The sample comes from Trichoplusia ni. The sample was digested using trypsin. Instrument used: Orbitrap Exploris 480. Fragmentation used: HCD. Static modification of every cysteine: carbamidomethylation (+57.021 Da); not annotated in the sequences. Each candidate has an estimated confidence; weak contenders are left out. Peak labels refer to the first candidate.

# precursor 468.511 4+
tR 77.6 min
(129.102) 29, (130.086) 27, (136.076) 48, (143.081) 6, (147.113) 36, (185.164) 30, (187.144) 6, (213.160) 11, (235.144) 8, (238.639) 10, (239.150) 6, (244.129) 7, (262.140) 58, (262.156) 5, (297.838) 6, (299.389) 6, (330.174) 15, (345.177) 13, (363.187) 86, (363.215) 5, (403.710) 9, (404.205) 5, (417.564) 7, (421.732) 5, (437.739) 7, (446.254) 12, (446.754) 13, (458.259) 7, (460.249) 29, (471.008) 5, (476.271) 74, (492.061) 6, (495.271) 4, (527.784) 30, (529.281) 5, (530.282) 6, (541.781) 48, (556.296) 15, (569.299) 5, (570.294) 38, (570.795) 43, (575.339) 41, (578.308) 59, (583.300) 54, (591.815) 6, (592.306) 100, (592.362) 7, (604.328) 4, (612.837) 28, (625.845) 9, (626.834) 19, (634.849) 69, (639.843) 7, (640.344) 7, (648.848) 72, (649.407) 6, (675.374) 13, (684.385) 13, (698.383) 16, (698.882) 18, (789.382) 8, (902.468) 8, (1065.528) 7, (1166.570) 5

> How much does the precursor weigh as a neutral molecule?
1870.015 Da, the result of (m/z minus 1.00728) times 4.

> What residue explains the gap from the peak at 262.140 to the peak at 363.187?
The separation is 101.047, consistent with threonine (T) at residue mass 101.048.

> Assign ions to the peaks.
592.306 b(9)^2; 363.187 y(3); 476.271 y(4); 648.848 b(10)^2; 262.140 y(2); 583.300 b(9)-H2O^2; 136.076 Imm-Y; 541.781 b(8)^2; 575.339 y(5); 147.113 y(1); 185.164 internal-LV-CO; 460.249 b(7)^2; 129.102 y(1)-H2O; 130.086 y(1)-NH3; 698.882 b(11)^2 M+1; 698.383 b(11)^2; 330.174 b(5)^2; 345.177 y(3)-H2O; 213.160 internal-LV; 238.639 y(4)^2; 403.710 b(6)^2; 902.468 b(7)-NH3; 789.382 b(6)-NH3; 640.344 b(10)-H2O^2 M+1; 639.843 b(10)-H2O^2; 244.129 y(2)-H2O; 458.259 y(4)-H2O; 1065.528 b(8)-NH3; 239.150 b(2)-NH3; 1166.570 b(9)-NH3

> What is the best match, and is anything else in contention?
VRCSRFLYTLVITDK
Match confidence: high
Competing matches: none close